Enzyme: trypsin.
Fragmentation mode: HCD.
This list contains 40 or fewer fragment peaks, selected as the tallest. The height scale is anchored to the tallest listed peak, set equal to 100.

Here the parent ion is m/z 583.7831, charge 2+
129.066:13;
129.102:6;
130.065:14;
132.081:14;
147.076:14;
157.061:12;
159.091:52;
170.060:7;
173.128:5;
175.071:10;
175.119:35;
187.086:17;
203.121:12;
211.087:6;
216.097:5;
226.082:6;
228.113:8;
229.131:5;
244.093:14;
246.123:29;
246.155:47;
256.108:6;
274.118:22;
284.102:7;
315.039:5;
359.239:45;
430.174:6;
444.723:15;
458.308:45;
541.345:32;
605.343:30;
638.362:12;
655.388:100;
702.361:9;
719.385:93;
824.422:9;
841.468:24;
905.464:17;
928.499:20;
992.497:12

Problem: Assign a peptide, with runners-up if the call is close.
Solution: SSSWNM(ox)VLAR - 99%

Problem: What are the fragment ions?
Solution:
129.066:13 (?);
129.102:6 (?);
130.065:14 (?);
132.081:14 (?);
147.076:14 (a2);
157.061:12 (b2-H2O);
159.091:52 (imm W);
170.060:7 (?);
173.128:5 (?);
175.071:10 (b2);
175.119:35 (y1);
187.086:17 (?);
203.121:12 (?);
211.087:6 (?);
216.097:5 (?);
226.082:6 (?);
228.113:8 (?);
229.131:5 (y2-NH3);
244.093:14 (b3-H2O);
246.123:29 (int SW-CO);
246.155:47 (y2);
256.108:6 (int SW-H2O);
274.118:22 (int SW);
284.102:7 (?);
315.039:5 (?);
359.239:45 (y3);
430.174:6 (b4-H2O);
444.723:15 (y7-NH3++);
458.308:45 (y4);
541.345:32 (y5-CH4SO);
605.343:30 (y5);
638.362:12 (?);
655.388:100 (y6-CH4SO);
702.361:9 (y6-NH3);
719.385:93 (y6);
824.422:9 (?);
841.468:24 (y7-CH4SO);
905.464:17 (y7);
928.499:20 (y8-CH4SO);
992.497:12 (y8)